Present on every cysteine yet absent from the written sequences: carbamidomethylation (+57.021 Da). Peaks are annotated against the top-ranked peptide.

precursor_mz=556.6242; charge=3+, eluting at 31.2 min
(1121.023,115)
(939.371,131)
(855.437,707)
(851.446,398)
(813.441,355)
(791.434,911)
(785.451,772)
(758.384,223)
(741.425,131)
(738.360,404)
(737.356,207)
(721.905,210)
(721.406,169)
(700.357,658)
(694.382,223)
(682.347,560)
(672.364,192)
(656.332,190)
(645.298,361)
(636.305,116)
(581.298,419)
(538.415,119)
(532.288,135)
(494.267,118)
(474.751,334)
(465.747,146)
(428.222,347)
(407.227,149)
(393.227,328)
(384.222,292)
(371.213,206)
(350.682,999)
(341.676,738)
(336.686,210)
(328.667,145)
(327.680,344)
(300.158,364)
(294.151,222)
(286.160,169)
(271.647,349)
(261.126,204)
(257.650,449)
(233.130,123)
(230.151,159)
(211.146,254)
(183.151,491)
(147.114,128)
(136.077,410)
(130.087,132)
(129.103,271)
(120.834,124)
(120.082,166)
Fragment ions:
* 147.114 = y1
* 294.151 = y2
* 645.298 = y5
* 758.384 = y6
* 855.437 = y7
* 428.222 = y7^2
* 271.647 = b4^2
* 300.158 = b5^2
* 700.357 = b6
* 350.682 = b6^2
* 813.441 = b7
* 407.227 = b7^2
* 129.103 = y1-H2O
* 130.087 = y1-NH3
* 230.151 = y2-CH4SO
* 494.267 = y4-CH4SO
* 694.382 = y6-CH4SO
* 791.434 = y7-CH4SO
* 581.298 = b5-H2O
* 682.347 = b6-H2O
* 341.676 = b6-H2O^2
* 672.364 = a6
* 785.451 = a7
* 183.151 = int IP-CO
* 211.146 = int IP
* 120.082 = imm. F
* 136.077 = imm. Y
Best candidate: FRTHGTIPLSTYM[Oxidation]K
Probability correct: 99%
Bond coverage: 8 of 13
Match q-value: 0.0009
Source protein: Large ribosomal subunit protein eL21 (LOC113508567, A0A7E5X4C0)

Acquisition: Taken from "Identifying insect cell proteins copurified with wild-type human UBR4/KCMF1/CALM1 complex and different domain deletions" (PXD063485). The sample material stems from Trichoplusia ni. Proteins were proteolysed with trypsin. These are HCD spectra acquired on Orbitrap Exploris 480.